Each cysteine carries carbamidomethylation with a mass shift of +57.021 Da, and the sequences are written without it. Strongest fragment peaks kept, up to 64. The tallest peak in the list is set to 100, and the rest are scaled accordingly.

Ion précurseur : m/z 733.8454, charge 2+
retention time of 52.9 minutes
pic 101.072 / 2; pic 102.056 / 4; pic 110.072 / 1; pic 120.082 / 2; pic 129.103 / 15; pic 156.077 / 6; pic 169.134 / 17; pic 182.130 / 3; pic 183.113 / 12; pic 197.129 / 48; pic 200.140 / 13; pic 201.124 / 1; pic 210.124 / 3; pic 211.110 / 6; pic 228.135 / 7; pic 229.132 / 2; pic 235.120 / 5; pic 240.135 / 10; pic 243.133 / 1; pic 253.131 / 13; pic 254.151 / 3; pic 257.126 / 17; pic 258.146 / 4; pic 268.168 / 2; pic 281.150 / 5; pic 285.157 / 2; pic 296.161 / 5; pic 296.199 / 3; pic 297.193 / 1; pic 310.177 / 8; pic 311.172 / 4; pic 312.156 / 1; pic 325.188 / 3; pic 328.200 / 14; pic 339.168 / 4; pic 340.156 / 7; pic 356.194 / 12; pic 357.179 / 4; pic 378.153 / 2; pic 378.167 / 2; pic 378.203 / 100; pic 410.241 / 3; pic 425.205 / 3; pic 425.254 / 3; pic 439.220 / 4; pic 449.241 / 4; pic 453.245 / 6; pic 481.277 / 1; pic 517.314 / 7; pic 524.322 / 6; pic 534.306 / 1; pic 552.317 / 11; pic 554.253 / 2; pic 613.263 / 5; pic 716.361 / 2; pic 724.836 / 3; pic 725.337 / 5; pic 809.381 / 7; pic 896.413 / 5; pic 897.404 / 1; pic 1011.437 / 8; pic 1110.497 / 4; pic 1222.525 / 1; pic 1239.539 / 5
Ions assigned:
  101.072 a1
  102.056 imm E
  110.072 imm H
  156.077 y1
  200.140 a2
  210.124 b2-H2O
  211.110 b2-NH3
  228.135 b2
  235.120 y2-H2O
  253.131 y2
  339.168 b3-H2O
  340.156 y3
  357.179 b3
  439.220 b4-NH3
  554.253 b5-NH3
  613.263 y6
  724.836 precursor-H2O++
  725.337 precursor-NH3++
  809.381 y8
  896.413 y9
  1011.437 y10
  1110.497 y11
  1239.539 y12
First choice: QVEVDSPVSDASPH (prob. 99%)
PTMs: none | Chemical formula: C61H95N17O25 | Calculated mass: 1465.6685 Da | Mass error: +5.3 ppm | Share of listed intensity explained: 26% | Bonds covered: 9 of 13 | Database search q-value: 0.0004 | Neutral mass: 1465.676 Da | Peptide ends: one end was not made by the enzyme

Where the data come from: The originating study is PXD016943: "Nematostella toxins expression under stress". Species: Nematostella vectensis. Recorded for this sample: material: whole polyps (3 females pooled); strain: North Carolina population; treatment: control (20 °C, normal conditions). Proteins were digested with trypsin. Run on Q Exactive, fragmented with HCD.